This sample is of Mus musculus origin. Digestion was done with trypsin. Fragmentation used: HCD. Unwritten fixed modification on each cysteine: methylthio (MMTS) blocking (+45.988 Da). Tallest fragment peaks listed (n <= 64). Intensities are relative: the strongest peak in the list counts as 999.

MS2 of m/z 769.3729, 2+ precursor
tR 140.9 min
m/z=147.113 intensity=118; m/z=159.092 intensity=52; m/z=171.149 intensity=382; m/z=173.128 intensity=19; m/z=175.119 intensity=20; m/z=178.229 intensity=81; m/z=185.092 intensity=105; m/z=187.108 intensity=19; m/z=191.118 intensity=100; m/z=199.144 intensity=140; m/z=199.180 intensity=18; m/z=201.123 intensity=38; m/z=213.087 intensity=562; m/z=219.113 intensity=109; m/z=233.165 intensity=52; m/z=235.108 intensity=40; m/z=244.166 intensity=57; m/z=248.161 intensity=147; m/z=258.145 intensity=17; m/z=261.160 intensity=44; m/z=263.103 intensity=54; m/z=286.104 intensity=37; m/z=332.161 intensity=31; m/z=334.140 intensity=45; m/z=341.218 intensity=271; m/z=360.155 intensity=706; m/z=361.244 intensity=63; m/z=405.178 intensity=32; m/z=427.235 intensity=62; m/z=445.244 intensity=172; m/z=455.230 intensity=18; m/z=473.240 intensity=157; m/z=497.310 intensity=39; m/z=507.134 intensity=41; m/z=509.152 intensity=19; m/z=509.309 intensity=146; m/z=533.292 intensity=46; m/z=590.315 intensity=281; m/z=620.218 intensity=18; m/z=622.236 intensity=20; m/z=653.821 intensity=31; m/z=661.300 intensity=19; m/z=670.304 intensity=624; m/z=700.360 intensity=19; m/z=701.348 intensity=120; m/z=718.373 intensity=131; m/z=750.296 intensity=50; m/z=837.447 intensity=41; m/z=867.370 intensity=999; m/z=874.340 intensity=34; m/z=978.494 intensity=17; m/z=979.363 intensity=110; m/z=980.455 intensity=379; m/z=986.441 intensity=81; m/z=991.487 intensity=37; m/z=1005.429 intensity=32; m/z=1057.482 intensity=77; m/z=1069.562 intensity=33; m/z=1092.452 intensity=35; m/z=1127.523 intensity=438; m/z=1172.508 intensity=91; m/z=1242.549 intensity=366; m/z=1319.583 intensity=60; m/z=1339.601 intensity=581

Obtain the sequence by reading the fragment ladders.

At charge 2+, a precursor m/z of 769.3729 gives a neutral mass of 1536.731 Da.

Reading from the C-terminal end, the y series starts at water plus a proton (19.018):
y1 147.113: +128.095 = K
y2 248.161: +101.048 = T
y3 361.244: +113.083 = L/I
y5 533.292: +172.048 = a gap that may be D + G (this step gives no order)
y6 590.315: +57.023 = G
y7 718.373: +128.058 = Q
y8 867.370: +148.997 = C(+45.99)
y9 980.455: +113.085 = L/I
y10 1127.523: +147.068 = F
y11 1242.549: +115.026 = D
y12 1339.601: +97.052 = P
Subtract the last y ion from the whole peptide (MH+): 198.14 = maybe V + V

The steps fix [198.14]PDFLCQG[172.048]LTK, where a mass stands for residues that they leave open. Leu and Ile weigh the same, so both are written L.

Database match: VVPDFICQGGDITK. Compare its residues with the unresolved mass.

Gap 198.14 -> VV (198.137)
Gap 172.048 -> GD (172.048)
The peptide's calculated mass is 1536.732 Da.

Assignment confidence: 0.99
Peak labels:
  147.113 y1
  171.149 a2
  185.092 internal PD-CO
  199.144 b2
  213.087 internal PD
  233.165 internal FI-CO
  235.108 internal DF-CO
  248.161 y2
  261.160 internal FI
  263.103 internal DF
  360.155 internal PDF
  361.244 y3
  473.240 internal PDFI
  533.292 y5
  590.315 y6
  622.236 internal PDFIC
  661.300 y12-H2O++
  670.304 y12++
  700.360 y7-H2O
  701.348 y7-NH3
  718.373 y7
  750.296 internal PDFICQ
  867.370 y8
  980.455 y9
  1127.523 y10
  1242.549 y11
  1339.601 y12